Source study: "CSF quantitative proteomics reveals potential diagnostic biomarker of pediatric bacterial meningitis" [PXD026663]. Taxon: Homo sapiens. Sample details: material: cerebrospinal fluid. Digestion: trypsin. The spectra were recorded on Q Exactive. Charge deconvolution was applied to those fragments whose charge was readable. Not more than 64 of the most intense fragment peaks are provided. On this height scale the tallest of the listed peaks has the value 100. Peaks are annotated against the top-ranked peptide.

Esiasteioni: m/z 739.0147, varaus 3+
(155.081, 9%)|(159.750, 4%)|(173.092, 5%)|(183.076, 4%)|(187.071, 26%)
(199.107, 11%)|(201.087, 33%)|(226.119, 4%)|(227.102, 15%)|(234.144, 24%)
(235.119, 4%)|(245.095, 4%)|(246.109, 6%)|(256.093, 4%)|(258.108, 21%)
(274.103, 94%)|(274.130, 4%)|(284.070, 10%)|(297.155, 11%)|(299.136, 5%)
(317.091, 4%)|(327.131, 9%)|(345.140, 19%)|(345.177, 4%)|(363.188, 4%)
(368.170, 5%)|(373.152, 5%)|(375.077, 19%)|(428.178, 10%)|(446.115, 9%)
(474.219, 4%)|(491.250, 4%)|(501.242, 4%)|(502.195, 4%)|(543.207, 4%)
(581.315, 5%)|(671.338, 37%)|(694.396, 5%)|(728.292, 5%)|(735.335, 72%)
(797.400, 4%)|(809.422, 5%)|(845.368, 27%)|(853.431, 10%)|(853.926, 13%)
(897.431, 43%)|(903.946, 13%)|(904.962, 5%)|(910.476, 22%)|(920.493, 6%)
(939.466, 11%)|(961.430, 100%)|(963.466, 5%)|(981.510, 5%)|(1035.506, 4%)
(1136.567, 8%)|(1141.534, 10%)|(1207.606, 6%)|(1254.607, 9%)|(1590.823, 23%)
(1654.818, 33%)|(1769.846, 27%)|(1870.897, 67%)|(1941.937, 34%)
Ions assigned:
mz,ion
173.092,y3-H2O 2+
183.076,internal EA-H2O
187.071,internal GE
199.107,internal PE-CO
201.087,internal EA
226.119,internal PQ
227.102,internal PE
234.144,y2
245.095,internal PM[Oxidation]
246.109,a3
256.093,b3-H2O
258.108,internal QE
274.103,b3
297.155,internal PQA
327.131,b4-H2O
345.140,b4
345.177,y3-H2O
363.188,y3
368.170,y6 2+
373.152,internal PM[Oxidation]Q
428.178,b5-H2O
474.219,y4-NH3
491.250,y4
502.195,internal EPM[Oxidation]Q
543.207,b6-H2O
671.338,y6-CH4SO
728.292,internal PEPM[Oxidation]QE
735.335,y6
845.368,b9
897.431,y8-CH4SO
961.430,y8
1141.534,b12
1254.607,b13
1590.823,y15-CH4SO
1654.818,y15
1769.846,y16
1870.897,y17
1941.937,y18
Ranking:
#1 SGEATDGARPQALPEPM[Oxidation]QESK | 0.99
Elemental formula: C90H147N27O36S
Mass error: -0.0 ppm
Matched intensity: 81%
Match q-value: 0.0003
Source protein: Chromogranin-A (CHGA, P10645)
Protein's organism: Homo sapiens
Residues the ladder does not order: S1-E3, G7-R9, P10-A12, P14-E15, P16-M17, S20-K21